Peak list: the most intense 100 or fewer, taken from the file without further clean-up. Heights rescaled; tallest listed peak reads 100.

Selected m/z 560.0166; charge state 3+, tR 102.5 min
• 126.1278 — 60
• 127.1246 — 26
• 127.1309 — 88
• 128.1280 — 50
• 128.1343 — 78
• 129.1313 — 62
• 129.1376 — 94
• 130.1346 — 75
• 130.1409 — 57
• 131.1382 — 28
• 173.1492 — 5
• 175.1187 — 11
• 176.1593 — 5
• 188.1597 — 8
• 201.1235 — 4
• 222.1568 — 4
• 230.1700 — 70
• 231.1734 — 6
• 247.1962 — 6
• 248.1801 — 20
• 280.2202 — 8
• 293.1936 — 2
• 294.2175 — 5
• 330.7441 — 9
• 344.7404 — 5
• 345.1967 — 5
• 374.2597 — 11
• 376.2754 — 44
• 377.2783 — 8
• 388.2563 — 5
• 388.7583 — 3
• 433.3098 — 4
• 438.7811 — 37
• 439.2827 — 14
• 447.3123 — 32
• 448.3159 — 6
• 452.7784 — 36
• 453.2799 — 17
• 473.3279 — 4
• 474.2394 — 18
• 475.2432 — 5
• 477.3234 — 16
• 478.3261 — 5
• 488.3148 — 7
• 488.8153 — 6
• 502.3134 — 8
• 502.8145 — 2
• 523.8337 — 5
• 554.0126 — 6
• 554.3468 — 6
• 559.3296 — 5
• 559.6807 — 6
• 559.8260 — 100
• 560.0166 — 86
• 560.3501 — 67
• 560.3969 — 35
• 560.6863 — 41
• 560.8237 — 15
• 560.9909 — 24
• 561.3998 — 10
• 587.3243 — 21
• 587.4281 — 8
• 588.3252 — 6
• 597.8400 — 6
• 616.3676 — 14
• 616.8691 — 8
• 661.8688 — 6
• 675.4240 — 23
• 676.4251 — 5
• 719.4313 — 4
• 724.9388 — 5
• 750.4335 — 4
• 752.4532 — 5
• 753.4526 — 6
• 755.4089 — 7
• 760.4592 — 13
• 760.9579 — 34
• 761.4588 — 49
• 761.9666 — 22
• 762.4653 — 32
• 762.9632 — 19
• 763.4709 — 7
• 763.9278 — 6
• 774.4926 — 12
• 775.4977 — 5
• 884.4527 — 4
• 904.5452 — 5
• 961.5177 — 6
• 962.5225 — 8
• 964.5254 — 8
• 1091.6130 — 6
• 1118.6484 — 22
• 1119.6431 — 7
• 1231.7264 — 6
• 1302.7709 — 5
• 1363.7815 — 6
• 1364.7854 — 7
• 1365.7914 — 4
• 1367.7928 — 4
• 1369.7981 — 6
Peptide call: [TMT6plex]-K[TMT6plex]TSEVDLAK[TMT6plex]
Conf.: secure, 99%
Lower-ranked matches: none
Mass error: -0.1 ppm
Intensity explained: 62%
Bonds covered: 8 of 8
From protein: Programmed cell death 6-interacting protein (PDCD6IP, Q8WUM4)
Location: 11-19
Organism: Homo sapiens
Neutral mass: 1677.028 Da
Order taken from the database: none
Peak labels: reporter ion = 129.14 | reporter ion = 127.13 | precursor+++ = 560.02 | reporter ion = 128.13 | reporter ion = 130.13 | tag ion = 230.17 | precursor+++ M+1 = 560.35 | reporter ion = 129.13 | reporter ion = 126.13 | reporter ion = 130.14 | reporter ion = 128.13 | y1 = 376.28 | precursor+++ M+2 = 560.69 | b4++ = 452.78 | y2 = 447.31 | reporter ion = 131.14 | reporter ion = 127.12 | y4 = 675.42 | b6 = 1118.65 | b4++ M+1 = 453.28 | b7++ = 616.37 | y5 = 774.49 | b1 = 587.43 | y1 M+1 = 377.28 | b5++ = 502.31 | b7++ M+1 = 616.87 | b6 M+1 = 1119.64 | tag ion M+1 = 231.17 | b7 = 1231.73 | precursor-H2O+++ = 554.01 | y8 = 1091.61 | precursor-H2O+++ M+1 = 554.35 | y2 M+1 = 448.32 | b1++ = 294.22 | y4 M+1 = 676.43 | b3++ = 388.26 | b8 = 1302.77 | b4 = 904.55 | y5 M+1 = 775.50 | b2++ = 344.74 | b3++ M+1 = 388.76 | b5++ M+1 = 502.81

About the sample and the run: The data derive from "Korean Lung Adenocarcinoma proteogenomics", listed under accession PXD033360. The biological source of the sample is Homo sapiens. Conditions of this sample: material: lung tissue; clinical group: never-smoker lung adenocarcinoma without EGFR or ALK alteration; extract: tryptic peptides, high-pH reversed-phase fraction, global proteome; fraction: 2. Cleaved with trypsin. Instrument = Q Exactive; fragmentation = HCD.